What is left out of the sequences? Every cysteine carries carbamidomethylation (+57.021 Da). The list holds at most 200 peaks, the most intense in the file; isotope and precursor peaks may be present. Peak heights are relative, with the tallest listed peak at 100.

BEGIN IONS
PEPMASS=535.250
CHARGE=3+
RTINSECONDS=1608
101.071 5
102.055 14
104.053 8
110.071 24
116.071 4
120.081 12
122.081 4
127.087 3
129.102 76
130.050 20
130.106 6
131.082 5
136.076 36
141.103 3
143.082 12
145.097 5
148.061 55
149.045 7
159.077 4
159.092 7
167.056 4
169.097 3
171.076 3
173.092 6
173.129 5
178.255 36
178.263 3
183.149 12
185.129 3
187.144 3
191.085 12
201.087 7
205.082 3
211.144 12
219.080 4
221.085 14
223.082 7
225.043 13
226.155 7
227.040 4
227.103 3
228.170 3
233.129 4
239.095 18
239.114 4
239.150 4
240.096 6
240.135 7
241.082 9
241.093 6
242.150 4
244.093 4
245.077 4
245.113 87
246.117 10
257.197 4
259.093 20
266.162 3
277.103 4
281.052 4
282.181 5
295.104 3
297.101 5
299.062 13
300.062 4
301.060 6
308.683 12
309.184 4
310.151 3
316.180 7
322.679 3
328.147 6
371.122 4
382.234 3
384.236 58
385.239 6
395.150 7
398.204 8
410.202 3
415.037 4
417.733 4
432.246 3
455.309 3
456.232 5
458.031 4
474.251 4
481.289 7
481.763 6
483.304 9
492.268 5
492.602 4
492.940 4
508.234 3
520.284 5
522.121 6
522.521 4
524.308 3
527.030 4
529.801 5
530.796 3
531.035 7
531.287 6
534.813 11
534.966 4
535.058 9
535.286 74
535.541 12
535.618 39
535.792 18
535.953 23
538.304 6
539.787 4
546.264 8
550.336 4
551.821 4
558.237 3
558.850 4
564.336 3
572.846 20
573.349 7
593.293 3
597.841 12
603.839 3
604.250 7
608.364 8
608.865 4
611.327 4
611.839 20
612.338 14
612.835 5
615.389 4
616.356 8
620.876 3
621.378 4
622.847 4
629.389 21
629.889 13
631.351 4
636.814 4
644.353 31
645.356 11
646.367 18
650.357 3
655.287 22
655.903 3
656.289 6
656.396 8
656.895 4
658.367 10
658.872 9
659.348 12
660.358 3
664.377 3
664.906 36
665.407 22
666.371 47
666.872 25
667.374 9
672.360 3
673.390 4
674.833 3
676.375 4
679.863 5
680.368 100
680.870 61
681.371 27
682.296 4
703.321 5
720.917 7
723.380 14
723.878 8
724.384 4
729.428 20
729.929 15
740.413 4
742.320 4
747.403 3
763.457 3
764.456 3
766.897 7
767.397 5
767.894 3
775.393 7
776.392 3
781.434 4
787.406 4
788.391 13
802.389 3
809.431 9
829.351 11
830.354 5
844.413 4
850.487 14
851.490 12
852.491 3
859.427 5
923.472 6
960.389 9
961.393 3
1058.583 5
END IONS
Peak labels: 148.061 -> y1 +E, 398.204 -> y3 +HI, 558.237 -> y4 +C, 655.287 -> y5 +P, 328.147 -> y5^2, 742.320 -> y6 +S, 829.351 -> y7 +S, 960.389 -> y8 +M, 384.236 -> b3 +RIN, 481.289 -> b4 +P, 644.353 -> b5 +Y, 322.679 -> b5^2, 775.393 -> b6 +M, 130.050 -> y1-18, 127.087 -> b2-17^2, 844.413 -> b7-18, 616.356 -> a5, 747.403 -> a6, 395.150 -> internal PCH, 508.234 -> internal PCHI, 102.055 -> imm. E, 104.053 -> imm. M, 110.071 -> imm. H, 136.076 -> imm. Y, 385.239 -> b3 13C, 645.356 -> b5 13C, 656.289 -> y5 13C, 776.392 -> b6 13C, 830.354 -> y7 13C, 961.393 -> y8 13C
Possible sequences:
  RINPYMSSPCHIE [99%]
Formula: C68H106N20O21S2
Share of listed intensity explained: 19%
Protein: Large ribosomal subunit protein uL22 (RPL17, P18621)
Observed mass: 1602.728 Da
Specificity: one end was not made by the enzyme
Order not shown by the fragments: R1-N3, H11-I12

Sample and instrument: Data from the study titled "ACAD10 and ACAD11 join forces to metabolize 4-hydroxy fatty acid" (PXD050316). Taxonomy: Homo sapiens. HA/SBP-tagged ACAD10 affinity-purified from HepG2 lysate with anti-HA or streptavidin beads; S-Trap digestion with trypsin/LysC; nano-LC reversed-phase C18 gradient; Orbitrap Fusion Lumos DDA with HCD, Orbitrap MS1/MS2; Proteome Discoverer Sequest search. Instrument = Orbitrap Fusion Lumos; fragmentation = HCD.